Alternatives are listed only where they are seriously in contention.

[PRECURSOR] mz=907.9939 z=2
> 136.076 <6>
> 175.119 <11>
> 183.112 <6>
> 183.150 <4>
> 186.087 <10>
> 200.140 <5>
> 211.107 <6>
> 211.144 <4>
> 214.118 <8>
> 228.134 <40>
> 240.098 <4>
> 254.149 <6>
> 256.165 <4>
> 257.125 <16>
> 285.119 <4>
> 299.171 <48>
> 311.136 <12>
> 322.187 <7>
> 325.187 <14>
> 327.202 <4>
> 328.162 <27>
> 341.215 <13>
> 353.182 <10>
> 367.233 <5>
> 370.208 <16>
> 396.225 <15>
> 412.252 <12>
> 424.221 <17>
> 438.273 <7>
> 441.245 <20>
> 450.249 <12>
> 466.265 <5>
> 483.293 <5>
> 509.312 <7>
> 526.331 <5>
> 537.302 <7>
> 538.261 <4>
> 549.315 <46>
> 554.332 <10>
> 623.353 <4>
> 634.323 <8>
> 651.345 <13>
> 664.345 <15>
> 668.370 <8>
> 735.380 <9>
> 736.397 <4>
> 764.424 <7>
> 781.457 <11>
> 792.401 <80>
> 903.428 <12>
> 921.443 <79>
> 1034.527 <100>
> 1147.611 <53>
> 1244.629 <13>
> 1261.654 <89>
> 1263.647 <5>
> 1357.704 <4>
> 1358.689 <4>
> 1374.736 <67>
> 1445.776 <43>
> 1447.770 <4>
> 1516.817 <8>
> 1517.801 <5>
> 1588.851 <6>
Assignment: LNAAALNLLEGADVQFR
Match probability: 0.99
Chemical formula: C80H131N23O25; Monoisotopic mass: 1813.9686 Da; Mass error: +2.5 ppm; Matched intensity: 85%; Bond coverage: 15 of 16; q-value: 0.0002; Observed mass: 1813.973 Da; Order not fixed by the main ion series: L1-N2
Fragment assignments:
> 136.076 <6> unassigned
> 175.119 <11> y1
> 183.112 <6> unassigned
> 183.150 <4> unassigned
> 186.087 <10> internal-NA
> 200.140 <5> a2
> 211.107 <6> b2-NH3
> 211.144 <4> unassigned
> 214.118 <8> internal-AAA
> 228.134 <40> b2
> 240.098 <4> unassigned
> 254.149 <6> unassigned
> 256.165 <4> internal-AAL
> 257.125 <16> internal-NAA
> 285.119 <4> unassigned
> 299.171 <48> b3
> 311.136 <12> unassigned
> 322.187 <7> y2
> 325.187 <14> unassigned
> 327.202 <4> internal-AAAL
> 328.162 <27> internal-NAAA
> 341.215 <13> unassigned
> 353.182 <10> b4-NH3
> 367.233 <5> unassigned
> 370.208 <16> b4
> 396.225 <15> unassigned
> 412.252 <12> unassigned
> 424.221 <17> b5-NH3
> 438.273 <7> unassigned
> 441.245 <20> b5
> 450.249 <12> y3
> 466.265 <5> unassigned
> 483.293 <5> unassigned
> 509.312 <7> unassigned
> 526.331 <5> a6
> 537.302 <7> b6-NH3
> 538.261 <4> unassigned
> 549.315 <46> y4
> 554.332 <10> b6
> 623.353 <4> unassigned
> 634.323 <8> unassigned
> 651.345 <13> b7-NH3
> 664.345 <15> y5
> 668.370 <8> b7
> 735.380 <9> y6
> 736.397 <4> unassigned
> 764.424 <7> b8-NH3
> 781.457 <11> b8
> 792.401 <80> y7
> 903.428 <12> y8-H2O
> 921.443 <79> y8
> 1034.527 <100> y9
> 1147.611 <53> y10
> 1244.629 <13> y11-NH3
> 1261.654 <89> y11
> 1263.647 <5> unassigned
> 1357.704 <4> y12-NH3
> 1358.689 <4> unassigned
> 1374.736 <67> y12
> 1445.776 <43> y13
> 1447.770 <4> unassigned
> 1516.817 <8> y14
> 1517.801 <5> unassigned
> 1588.851 <6> unassigned

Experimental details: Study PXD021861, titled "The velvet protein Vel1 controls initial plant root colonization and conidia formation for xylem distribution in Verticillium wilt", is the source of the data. Species: Verticillium dahliae JR2. The sample: strain: JR2; material: mycelium; medium: potato dextrose medium; time: 72 h growth; extract: GFP-Trap affinity pull-down. Cleavage enzyme: trypsin. Mass spectrometer used: Q Exactive HF. Peaks come from MaxQuant's processed lists, in which most multiply charged fragments are given as 1+.